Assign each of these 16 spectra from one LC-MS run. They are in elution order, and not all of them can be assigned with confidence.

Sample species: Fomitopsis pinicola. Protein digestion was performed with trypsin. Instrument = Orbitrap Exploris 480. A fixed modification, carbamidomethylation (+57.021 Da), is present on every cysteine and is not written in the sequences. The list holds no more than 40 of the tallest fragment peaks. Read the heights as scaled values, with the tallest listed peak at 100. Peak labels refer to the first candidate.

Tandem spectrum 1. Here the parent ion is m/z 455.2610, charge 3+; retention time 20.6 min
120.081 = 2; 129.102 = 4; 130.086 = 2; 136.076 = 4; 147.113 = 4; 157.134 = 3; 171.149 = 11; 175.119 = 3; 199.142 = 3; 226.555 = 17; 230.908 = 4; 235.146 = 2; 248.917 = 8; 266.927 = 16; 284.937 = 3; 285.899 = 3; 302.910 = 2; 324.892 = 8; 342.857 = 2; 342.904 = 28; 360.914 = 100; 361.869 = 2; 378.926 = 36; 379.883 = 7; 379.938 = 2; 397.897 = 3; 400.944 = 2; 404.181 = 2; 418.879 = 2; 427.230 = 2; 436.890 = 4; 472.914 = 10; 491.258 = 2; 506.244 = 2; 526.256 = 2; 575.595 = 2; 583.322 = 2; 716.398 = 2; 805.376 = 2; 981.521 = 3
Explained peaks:
129.10 y(1)-H2O
130.09 y(1)-NH3
147.11 y(1)
171.15 a(2)
199.14 b(2)
235.15 y(5)-H2O^2
427.23 y(8)^2
491.26 y(10)^2
583.32 y(12)^2
716.40 y(7)
981.52 y(10)
Top candidate: VVAIGAHTQGSPVK
Probability correct: 0.80

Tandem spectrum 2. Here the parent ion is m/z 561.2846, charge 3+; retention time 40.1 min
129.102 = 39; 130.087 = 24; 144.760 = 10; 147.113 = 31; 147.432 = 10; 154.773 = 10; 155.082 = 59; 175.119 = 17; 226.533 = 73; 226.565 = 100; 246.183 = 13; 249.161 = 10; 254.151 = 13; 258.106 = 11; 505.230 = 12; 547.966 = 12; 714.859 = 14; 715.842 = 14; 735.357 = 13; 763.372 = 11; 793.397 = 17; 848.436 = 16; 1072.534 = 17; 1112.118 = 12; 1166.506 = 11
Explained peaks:
129.10 y(1)-H2O
130.09 y(1)-NH3
147.11 y(1)
155.08 b(2)
246.18 y(2)
254.15 b(3)
714.86 y(14)^2
735.36 y(7)
848.44 y(8)
1072.53 y(10)
Top candidate: PGVAADVSHIDSASEVK
Probability correct: 0.90
Chemical formula: C71H116N20O27
Monoisotopic mass: 1680.8319 Da
Backbone bonds with an ion: 7 of 16
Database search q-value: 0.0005

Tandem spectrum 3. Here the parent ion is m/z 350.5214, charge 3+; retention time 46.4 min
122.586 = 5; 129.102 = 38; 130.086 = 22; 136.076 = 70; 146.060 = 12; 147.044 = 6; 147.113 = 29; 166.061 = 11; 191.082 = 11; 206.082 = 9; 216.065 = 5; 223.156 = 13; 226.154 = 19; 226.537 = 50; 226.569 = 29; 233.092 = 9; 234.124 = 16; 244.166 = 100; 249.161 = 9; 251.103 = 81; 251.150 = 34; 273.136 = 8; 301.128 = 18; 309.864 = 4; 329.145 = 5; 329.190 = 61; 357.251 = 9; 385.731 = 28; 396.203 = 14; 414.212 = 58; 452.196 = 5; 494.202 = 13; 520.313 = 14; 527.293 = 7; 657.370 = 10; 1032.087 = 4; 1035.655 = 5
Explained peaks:
122.59 y(2)^2
129.10 y(1)-H2O
130.09 y(1)-NH3
136.08 imm(Y)
147.11 y(1)
223.16 int LH-CO
226.15 y(2)-H2O
244.17 y(2)
251.10 a(2)
251.15 int LH
273.14 int HY-CO
301.13 int HY
329.19 y(5)^2
357.25 y(3)
385.73 y(6)^2
414.21 int YLH
520.31 y(4)
657.37 y(5)
Top candidate: DYLHYIPK at M+1
Probability correct: 0.99
Chemical formula: C51H73N11O13
Monoisotopic mass: 1047.5389 Da
Backbone bonds with an ion: 6 of 7
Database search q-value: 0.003

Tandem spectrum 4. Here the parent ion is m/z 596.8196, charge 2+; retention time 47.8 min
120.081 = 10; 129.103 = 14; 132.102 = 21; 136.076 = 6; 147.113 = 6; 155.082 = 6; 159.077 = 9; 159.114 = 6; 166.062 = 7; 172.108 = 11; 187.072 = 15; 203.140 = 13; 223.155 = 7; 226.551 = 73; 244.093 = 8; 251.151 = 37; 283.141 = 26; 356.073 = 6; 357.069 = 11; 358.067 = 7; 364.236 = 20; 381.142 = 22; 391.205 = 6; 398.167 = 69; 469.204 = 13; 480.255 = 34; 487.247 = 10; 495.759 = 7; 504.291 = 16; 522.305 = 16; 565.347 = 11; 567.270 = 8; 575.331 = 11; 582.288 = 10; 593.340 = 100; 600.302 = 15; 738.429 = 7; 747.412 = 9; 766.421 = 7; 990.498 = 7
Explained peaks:
132.10 y(1)
155.08 int PG
159.08 int SA
187.07 int DA
203.14 y(2)
223.16 a(2)
244.09 int QD
251.15 b(2)
283.14 int PGQ
364.24 b(3)
398.17 int PGQD
469.20 int PGQDA
487.25 b(10)-NH3^2
495.76 b(10)^2
504.29 b(5)-H2O
522.31 b(5)
565.35 a(6)
575.33 b(6)-H2O
582.29 y(6)-H2O
593.34 b(6)
600.30 y(6)
747.41 b(8)
990.50 b(10)
Top candidate: IHISAAPGQDAL
Probability correct: 0.99
Chemical formula: C52H85N15O17
Monoisotopic mass: 1191.6248 Da
Backbone bonds with an ion: 7 of 11
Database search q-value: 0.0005

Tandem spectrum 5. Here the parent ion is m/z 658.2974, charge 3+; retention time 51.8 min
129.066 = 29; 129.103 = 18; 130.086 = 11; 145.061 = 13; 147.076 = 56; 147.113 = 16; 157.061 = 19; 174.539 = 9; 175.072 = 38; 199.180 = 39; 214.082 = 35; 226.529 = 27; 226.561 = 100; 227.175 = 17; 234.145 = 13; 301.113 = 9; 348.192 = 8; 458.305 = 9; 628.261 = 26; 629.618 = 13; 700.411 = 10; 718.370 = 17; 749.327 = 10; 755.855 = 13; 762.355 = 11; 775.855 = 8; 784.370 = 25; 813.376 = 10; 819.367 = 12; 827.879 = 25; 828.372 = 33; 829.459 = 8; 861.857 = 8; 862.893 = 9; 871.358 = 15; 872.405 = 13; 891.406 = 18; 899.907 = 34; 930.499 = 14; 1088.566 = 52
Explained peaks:
129.07 int GA
129.10 y(1)-H2O
130.09 y(1)-NH3
145.06 int SG
147.08 a(2)
147.11 y(1)
157.06 b(2)-H2O
175.07 b(2)
199.18 int II-CO
214.08 b(3)-H2O
227.18 int II
234.15 y(2)
301.11 b(4)-H2O
348.19 y(3)
718.37 y(6)
755.86 y(14)^2
775.86 y(15)-NH3^2
784.37 y(15)^2
819.37 y(16)-NH3^2
827.88 y(16)^2
862.89 y(17)-NH3^2
871.36 y(7)
891.41 y(18)-NH3^2
899.91 y(18)^2
Top candidate: SSGSSGPSGATIIDIEQNSK with a calcium ion in place of two protons (+37.947 Da); the site is not settled
Probability correct: 0.40

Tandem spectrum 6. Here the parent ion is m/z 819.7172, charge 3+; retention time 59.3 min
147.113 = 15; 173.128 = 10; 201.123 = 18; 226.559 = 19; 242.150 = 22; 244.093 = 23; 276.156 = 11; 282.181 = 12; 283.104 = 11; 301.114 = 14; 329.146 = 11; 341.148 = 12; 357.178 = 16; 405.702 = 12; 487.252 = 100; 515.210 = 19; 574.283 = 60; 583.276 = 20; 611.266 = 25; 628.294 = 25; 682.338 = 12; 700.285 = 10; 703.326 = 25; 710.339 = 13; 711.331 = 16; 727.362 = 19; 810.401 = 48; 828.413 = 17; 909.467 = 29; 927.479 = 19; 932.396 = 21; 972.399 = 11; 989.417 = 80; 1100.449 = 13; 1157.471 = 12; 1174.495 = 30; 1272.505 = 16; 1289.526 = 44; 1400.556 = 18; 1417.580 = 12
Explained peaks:
147.11 y(1)
173.13 int VT-CO
201.12 int VT
242.15 int IQ
244.09 int D[+14.0157]N
276.16 y(2)
301.11 int QDG
341.15 int PNE
357.18 int IQD
487.25 y(4)
574.28 y(5)
611.27 b(6)-NH3
628.29 b(6)
700.29 y(13)-H2O^2
703.33 y(6)
710.34 b(7)-NH3
727.36 b(7)
810.40 b(8)-H2O
828.41 b(8)
909.47 b(9)-H2O
927.48 b(9)
932.40 y(8)
972.40 y(9)-NH3
989.42 y(9)
1100.45 y(10)-NH3
1157.47 y(11)-NH3
1174.50 y(11)
1272.51 y(12)-NH3
1289.53 y(12)
1400.56 y(13)-NH3
1417.58 y(13)
Top candidate: VGED[+14.0157]NVVTVIQDGQGNDESPNEK
Probability correct: 0.45
Runners-up: VGE[+14.0157]DNVVTVIQDGQGNDESPNEK, probability 0.30
The peaks do not settle the modification site.

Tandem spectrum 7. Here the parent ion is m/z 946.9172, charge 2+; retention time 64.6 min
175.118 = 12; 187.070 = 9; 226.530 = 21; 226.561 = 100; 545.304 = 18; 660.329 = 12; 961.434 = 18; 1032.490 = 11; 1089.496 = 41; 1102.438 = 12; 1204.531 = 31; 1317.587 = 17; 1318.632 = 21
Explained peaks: no ion series assigned
Top candidate: no confident match

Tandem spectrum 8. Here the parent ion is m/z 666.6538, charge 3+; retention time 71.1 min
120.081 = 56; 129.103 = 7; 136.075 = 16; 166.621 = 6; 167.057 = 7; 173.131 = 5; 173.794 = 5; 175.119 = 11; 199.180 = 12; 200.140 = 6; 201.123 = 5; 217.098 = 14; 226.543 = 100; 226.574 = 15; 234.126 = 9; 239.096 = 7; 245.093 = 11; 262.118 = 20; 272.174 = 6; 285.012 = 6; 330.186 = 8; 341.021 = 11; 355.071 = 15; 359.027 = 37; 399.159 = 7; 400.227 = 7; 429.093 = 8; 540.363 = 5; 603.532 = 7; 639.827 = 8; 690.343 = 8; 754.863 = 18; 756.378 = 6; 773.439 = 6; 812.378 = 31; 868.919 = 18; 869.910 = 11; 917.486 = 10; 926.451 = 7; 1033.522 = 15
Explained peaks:
120.08 imm(F)
175.12 y(1)
234.13 a(2)
245.09 b(2)-NH3
262.12 b(2)
400.23 y(3)
690.34 y(12)^2
754.86 y(13)^2
812.38 y(14)^2
868.92 y(15)^2
Top candidate: FNIDETAFTGAW[+31.9898]GRPQR
Probability correct: 0.35

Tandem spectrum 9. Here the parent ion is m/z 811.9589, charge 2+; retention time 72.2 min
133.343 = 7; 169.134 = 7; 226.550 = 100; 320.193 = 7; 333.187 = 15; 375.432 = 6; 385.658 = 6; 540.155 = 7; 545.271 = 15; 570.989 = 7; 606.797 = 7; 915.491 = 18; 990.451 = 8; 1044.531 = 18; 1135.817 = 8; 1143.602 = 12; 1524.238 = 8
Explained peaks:
333.19 y(3)
545.27 y(5)
915.49 y(9)
1044.53 y(10)
1143.60 y(11)
Top candidate: LLGPVVEGTIVPN[+0.9840]GTR
Probability correct: 0.90
Chemical formula: C72H123N19O23
Monoisotopic mass: 1621.9039 Da
Backbone bonds with an ion: 5 of 15
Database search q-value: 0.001

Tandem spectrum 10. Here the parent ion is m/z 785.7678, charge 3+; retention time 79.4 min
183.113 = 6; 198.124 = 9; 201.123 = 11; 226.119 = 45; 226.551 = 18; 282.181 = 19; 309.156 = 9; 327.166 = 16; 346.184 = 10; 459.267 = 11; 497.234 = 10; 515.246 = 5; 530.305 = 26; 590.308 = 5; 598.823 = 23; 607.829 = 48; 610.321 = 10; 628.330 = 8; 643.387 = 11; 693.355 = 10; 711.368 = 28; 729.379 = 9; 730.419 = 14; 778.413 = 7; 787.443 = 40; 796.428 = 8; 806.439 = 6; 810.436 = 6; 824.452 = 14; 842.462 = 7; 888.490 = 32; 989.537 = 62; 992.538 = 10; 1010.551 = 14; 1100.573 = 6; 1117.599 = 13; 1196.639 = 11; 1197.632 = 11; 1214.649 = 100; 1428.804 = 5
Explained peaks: no ion series assigned
Top candidate: unidentified

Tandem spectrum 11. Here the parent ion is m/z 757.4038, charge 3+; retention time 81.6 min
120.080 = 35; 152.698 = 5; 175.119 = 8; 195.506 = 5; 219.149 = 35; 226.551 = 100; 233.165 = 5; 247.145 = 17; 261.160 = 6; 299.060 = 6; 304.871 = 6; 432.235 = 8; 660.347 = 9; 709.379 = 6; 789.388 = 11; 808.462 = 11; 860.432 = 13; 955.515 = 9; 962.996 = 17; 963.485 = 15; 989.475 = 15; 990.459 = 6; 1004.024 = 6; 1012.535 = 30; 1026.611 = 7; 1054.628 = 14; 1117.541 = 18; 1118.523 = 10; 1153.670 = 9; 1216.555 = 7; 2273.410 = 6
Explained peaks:
120.08 imm(F)
175.12 y(1)
219.15 a(2)
247.15 b(2)
432.24 y(3)
660.35 y(5)
789.39 y(6)
860.43 y(7)
963.00 y(16)^2
989.48 y(8)
1004.02 b(17)-H2O^2
1012.54 y(17)^2
1117.54 y(9)
1153.67 b(10)
Top candidate: FVVQDRPLVVQQ[+0.9840]AEEVWAR
Probability correct: 0.95
Chemical formula: C103H160N28O30
Monoisotopic mass: 2269.1855 Da
Backbone bonds with an ion: 9 of 18
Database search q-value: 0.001

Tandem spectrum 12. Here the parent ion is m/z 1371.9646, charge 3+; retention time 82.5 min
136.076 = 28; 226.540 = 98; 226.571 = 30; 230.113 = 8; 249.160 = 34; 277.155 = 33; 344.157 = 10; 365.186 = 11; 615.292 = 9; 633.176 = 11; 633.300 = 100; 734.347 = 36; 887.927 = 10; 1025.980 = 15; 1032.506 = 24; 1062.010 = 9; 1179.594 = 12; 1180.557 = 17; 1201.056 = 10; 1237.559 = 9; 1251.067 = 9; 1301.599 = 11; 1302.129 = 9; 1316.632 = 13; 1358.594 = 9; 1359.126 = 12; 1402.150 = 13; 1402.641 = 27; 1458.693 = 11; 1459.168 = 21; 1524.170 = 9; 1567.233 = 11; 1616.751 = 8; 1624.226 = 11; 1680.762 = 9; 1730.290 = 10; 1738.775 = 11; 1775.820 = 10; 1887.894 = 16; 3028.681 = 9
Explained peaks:
136.08 imm(Y)
249.16 a(2)
277.16 b(2)
365.19 y(3)
615.29 y(6)-H2O
633.30 y(6)
734.35 y(7)
1032.51 y(10)
1062.01 y(19)^2
1179.59 y(11)
1316.63 y(12)
1459.17 b(26)-NH3^2
Top candidate: LYFGSATDNPELTDTTYTSYLNNSQHFGQLTPGNSMK at M+1
Probability correct: 0.50

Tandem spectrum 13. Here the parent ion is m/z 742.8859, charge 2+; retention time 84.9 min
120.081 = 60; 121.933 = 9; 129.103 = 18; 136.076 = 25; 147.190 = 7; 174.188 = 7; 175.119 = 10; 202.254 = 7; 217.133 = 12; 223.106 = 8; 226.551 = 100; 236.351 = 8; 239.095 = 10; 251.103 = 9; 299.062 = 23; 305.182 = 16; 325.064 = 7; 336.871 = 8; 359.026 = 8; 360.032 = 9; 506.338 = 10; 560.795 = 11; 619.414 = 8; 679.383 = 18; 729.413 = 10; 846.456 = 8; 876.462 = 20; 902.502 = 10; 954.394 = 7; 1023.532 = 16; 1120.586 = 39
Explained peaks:
120.08 imm(F)
136.08 imm(Y)
175.12 y(1)
223.11 a(2)
251.10 b(2)
560.80 y(9)^2
729.41 y(6)
876.46 y(7)
1023.53 y(8)
1120.59 y(9)
Top candidate: YSIPFFQNIAQR at M+1
Probability correct: 0.90
Chemical formula: C70H102N18O18
Monoisotopic mass: 1482.7619 Da
Backbone bonds with an ion: 6 of 11
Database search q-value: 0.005

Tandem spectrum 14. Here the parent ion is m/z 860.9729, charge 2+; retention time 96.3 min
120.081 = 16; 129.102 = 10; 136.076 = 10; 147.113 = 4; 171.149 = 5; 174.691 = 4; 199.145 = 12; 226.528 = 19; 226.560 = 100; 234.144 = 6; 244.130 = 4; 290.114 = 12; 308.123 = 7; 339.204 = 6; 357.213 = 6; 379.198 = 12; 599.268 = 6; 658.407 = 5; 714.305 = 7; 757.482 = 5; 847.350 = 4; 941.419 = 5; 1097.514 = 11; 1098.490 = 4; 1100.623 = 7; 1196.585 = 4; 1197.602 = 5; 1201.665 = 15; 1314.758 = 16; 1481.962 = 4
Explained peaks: no ion series assigned
Top candidate: unassigned

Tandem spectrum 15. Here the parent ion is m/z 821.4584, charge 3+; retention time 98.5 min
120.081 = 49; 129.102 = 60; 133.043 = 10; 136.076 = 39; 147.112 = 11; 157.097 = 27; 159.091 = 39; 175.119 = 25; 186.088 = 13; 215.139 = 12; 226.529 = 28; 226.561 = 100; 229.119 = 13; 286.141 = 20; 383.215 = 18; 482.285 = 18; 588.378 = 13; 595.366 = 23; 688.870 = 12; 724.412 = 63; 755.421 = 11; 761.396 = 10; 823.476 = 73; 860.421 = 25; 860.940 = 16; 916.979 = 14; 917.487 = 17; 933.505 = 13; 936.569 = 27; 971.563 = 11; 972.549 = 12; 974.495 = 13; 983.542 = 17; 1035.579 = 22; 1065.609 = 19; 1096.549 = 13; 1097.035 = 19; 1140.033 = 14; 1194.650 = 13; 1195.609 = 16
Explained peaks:
129.10 a(2)
157.10 b(2)
175.12 y(1)
229.12 int VE
286.14 b(3)
383.22 y(3)
482.29 y(4)
595.37 y(5)
724.41 y(6)
823.48 y(7)
936.57 y(8)
983.54 b(9)
1065.61 y(9)
1194.65 y(10)
Top candidate: GVELDKLLDLGNEELVELVHAR at M+1
Probability correct: 0.85
Runners-up: GVELDKLLDLGN[+0.9840]EELVELVHAR, probability 0.05
The 1 Da shift has two readings: isotope or deamidation.
Chemical formula: C108H181N29O36
Monoisotopic mass: 2460.3224 Da
Backbone bonds with an ion: 12 of 21
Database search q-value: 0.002

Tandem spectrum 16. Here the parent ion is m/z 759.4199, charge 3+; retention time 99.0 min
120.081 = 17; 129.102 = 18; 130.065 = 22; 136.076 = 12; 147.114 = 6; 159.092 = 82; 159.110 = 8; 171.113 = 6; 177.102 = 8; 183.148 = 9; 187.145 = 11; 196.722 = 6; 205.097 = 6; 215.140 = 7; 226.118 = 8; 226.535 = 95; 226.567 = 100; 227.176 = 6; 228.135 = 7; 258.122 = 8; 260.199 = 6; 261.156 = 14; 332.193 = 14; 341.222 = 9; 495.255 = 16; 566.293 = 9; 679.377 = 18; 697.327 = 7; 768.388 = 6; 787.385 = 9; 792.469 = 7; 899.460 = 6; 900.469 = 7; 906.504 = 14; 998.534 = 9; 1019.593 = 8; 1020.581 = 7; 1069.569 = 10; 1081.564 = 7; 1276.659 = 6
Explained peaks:
129.10 y(1)-H2O
136.08 imm(Y)
147.11 y(1)
159.09 imm(W)
261.16 y(2)
332.19 y(3)
495.26 y(4)
566.29 y(5)
679.38 y(6)
697.33 b(6)-H2O
792.47 y(7)
899.46 b(8)
900.47 b(8)+i
906.50 y(8)
998.53 b(9)
1019.59 y(9)
1069.57 b(10)
Top candidate: EKDGVWAIVAWLNILAYANK at M+2
Probability correct: 0.99
Chemical formula: C108H164N26O28
Monoisotopic mass: 2273.2208 Da
Backbone bonds with an ion: 12 of 19